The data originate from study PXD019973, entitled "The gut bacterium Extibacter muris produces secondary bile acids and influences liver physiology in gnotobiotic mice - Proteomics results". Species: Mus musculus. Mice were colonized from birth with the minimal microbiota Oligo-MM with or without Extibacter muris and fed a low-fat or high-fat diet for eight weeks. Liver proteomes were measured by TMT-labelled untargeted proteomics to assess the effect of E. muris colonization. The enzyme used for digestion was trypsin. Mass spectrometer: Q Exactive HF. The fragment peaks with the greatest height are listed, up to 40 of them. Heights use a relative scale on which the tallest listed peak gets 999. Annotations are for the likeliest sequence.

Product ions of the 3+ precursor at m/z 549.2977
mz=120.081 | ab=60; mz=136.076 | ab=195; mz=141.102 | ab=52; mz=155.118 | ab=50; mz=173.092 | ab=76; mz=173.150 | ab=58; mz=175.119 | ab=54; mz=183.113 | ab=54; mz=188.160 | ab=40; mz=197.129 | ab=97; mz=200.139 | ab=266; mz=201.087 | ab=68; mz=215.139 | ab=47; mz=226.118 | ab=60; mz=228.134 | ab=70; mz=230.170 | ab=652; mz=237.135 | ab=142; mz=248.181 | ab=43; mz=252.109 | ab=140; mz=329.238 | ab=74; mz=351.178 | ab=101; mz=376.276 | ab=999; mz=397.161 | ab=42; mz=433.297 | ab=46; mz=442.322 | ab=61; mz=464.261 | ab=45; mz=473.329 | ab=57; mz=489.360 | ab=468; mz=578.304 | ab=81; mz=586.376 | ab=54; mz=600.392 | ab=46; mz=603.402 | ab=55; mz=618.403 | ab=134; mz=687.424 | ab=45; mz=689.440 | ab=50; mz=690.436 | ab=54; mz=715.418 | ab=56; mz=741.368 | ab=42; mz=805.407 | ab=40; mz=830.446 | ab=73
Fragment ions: y1 +K[+229.1629] = 376.276 | y2 +I = 489.360 | y3 +E = 618.403 | y4 +A = 689.440 | b2 +NI = 228.134 | b4 +VH = 464.261 | b5 +N = 578.304 | b6 +Y = 741.368 | y3-H2O = 600.392 | a2 = 200.139 | int(EA-CO) = 173.092 | int(EA) = 201.087 | int(VH) = 237.135 | int(HN) = 252.109 | int(VHN) = 351.178 | Imm-Y = 136.076 | whole tag = 230.170
Call: NIVHNYSEAEIK[+229.1629] (99%)
Mods: a TMT 6/10/11-plex tag on K12
Calculated mass: 1644.8674 Da
Precursor mass error: +2.3 ppm
Matched intensity: 74%
Cleavages seen: 8 of 11